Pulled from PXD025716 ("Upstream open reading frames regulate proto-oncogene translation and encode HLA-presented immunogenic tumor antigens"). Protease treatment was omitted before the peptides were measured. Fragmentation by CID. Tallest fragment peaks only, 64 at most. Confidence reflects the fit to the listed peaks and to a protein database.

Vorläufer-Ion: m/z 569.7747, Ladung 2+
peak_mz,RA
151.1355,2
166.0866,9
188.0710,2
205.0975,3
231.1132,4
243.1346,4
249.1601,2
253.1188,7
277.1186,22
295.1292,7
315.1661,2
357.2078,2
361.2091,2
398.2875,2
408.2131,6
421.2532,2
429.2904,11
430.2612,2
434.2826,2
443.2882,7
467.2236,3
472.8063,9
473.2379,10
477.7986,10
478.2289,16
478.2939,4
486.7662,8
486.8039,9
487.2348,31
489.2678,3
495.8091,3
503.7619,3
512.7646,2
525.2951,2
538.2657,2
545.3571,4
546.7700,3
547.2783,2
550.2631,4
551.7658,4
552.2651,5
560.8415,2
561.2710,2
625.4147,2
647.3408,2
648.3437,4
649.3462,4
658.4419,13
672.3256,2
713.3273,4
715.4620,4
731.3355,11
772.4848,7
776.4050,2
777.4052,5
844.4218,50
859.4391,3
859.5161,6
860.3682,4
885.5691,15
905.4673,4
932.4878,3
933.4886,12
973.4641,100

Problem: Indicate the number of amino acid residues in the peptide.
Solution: It has 9 residues.

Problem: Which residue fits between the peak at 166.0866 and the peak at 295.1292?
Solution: The step is 129.0426; glutamate (E) has residue mass 129.0426 and matches it.

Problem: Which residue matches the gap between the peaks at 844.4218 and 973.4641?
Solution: Difference 129.0423, in line with glutamate (E) (residue mass 129.0426).

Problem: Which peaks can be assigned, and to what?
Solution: y1 = 166.0866, internal LE = 243.1346, y2-H2O = 277.1186, y2 = 295.1292, y3 = 408.2131, b4 = 467.2236, b8-H2O^2 = 478.2289, b8^2 = 487.2348, b5-H2O = 550.2631, y5 = 672.3256, b6-H2O = 713.3273, b6 = 731.3355, b7 = 844.4218, b8 = 973.4641

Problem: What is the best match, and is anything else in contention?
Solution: SEHLTYLEF (high)

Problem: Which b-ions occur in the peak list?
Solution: b4, b6, b7 and b8.

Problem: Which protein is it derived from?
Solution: RAS guanyl-releasing protein 1 (RASGRP1, O95267), residues 210 to 218.

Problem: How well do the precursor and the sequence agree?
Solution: Error in ppm: +0.5 (calculated m/z 569.7744).